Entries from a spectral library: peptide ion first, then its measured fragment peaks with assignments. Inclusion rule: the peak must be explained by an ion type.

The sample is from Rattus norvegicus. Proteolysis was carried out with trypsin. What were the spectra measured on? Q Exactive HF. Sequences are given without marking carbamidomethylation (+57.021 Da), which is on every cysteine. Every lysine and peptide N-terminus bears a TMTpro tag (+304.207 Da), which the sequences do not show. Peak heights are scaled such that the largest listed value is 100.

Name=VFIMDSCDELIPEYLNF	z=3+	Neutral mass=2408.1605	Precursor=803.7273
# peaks
120.081 / 21 <Imm-F>, 136.076 / 13 <Imm-Y>, 166.086 / 11 <y1>, 185.055 / 5 <internal DS-H2O>, 199.107 / 11 <internal PE-CO>, 203.066 / 4 <internal DS>
227.102 / 47 <internal PE>, 228.134 / 4 <internal LN>, 245.077 / 12 <internal DE>, 247.074 / 11 <internal MD>, 248.070 / 4 <internal SC>, 249.160 / 5 <internal YL-CO>
263.102 / 11 <y2-NH3>, 276.065 / 11 <internal CD>, 277.155 / 4 <internal YL>, 280.129 / 12 <y2>, 340.186 / 3 <internal IPE>, 345.086 / 4 <internal DSC-H2O>
358.161 / 4 <internal DEL>, 360.159 / 4 <internal IMD>, 363.097 / 9 <internal DSC>, 376.288 / 5 <a1>, 390.166 / 50 <internal PEY>, 391.197 / 4 <internal YLN>
404.282 / 29 <b1>, 405.107 / 11 <internal CDE>, 478.123 / 6 <internal DSCD>, 492.139 / 4 <internal SCDE>, 503.250 / 15 <internal IPEY>, 551.351 / 54 <b2>
617.293 / 8 <internal PEYLN>, 636.440 / 7 <a3>, 664.435 / 100 <b3>, 765.344 / 5 <y6-NH3>, 782.372 / 22 <y6>, 795.475 / 56 <b4>
895.456 / 5 <y7>, 910.502 / 58 <b5>, 969.539 / 4 <a6>, 979.524 / 12 <b6-H2O>, 997.534 / 33 <b6>, 1129.571 / 3 <a7>
1139.551 / 4 <b7-H2O>, 1157.566 / 8 <b7>, 1254.579 / 6 <b8-H2O>, 1272.592 / 14 <b8>, 1373.638 / 3 <a9>, 1383.622 / 6 <b9-H2O>
1401.635 / 28 <b9>, 1514.719 / 12 <b10>, 1627.804 / 4 <b11>
Assignment confidence: 0.99